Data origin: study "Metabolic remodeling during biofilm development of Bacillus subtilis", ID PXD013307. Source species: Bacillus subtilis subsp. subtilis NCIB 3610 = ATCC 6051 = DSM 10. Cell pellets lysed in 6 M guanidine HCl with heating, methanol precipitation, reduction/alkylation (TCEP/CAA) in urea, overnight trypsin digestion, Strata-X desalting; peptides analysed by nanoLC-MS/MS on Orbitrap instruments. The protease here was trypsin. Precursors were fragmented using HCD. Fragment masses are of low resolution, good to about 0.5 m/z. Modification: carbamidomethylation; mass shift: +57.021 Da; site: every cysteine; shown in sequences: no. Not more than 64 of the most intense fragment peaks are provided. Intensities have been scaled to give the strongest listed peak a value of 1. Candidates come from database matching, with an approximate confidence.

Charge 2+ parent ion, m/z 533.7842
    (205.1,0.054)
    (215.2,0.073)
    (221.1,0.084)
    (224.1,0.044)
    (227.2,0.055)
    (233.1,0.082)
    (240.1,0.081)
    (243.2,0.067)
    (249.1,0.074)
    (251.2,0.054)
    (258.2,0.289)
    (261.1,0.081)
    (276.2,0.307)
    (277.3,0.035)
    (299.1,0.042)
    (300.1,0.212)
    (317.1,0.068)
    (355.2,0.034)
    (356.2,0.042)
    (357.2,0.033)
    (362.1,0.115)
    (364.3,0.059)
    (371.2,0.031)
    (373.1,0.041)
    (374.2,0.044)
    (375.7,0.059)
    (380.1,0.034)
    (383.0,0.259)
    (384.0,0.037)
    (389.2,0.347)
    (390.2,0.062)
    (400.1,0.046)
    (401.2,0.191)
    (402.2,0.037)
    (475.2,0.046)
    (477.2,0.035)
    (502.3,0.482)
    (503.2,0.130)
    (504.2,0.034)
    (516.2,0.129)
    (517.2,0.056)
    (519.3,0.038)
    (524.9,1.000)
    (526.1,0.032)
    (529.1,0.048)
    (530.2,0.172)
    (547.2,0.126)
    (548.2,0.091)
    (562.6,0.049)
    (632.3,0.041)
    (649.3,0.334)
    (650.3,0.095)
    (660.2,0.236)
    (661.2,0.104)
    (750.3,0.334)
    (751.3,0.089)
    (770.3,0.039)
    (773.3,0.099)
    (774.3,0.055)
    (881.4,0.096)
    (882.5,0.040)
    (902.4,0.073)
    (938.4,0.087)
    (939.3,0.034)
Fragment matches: y2 (276.2) | b3-H2O (299.1) | b3-NH3 (300.1) | b3 (317.1) | y3-H2O (371.2) | y6++ (375.7) | y3 (389.2) | y3 isotope (390.2) | b4-H2O (400.1) | b4-NH3 (401.2) | b4-NH3 isotope (402.2) | y4 (502.3) | y4 isotope (503.2) | prec-H2O++ (524.9) | b5-H2O (547.2) | y5-NH3 (632.3) | y5 (649.3) | y5 isotope (650.3) | b6-H2O (660.2) | y6 (750.3) | y6 isotope (751.3) | b7-H2O (773.3) | y7 (881.4) | y7 isotope (882.5) | b8-H2O (902.4) | y8 (938.4) | y8 isotope (939.3)
Leading candidate: QGMTFLLEK, confident
Mods: none; Chemical formula: C48H79N11O14S; Error: +0.9 ppm; Matched intensity: 64%; Bonds covered: 7 of 8; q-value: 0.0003; Source protein: Nitrite reductase [NAD(P)H] (nasD, P42435); Protein's organism: Bacillus subtilis; Neutral mass: 1065.554 Da; Stretches of unproven order: E8-K9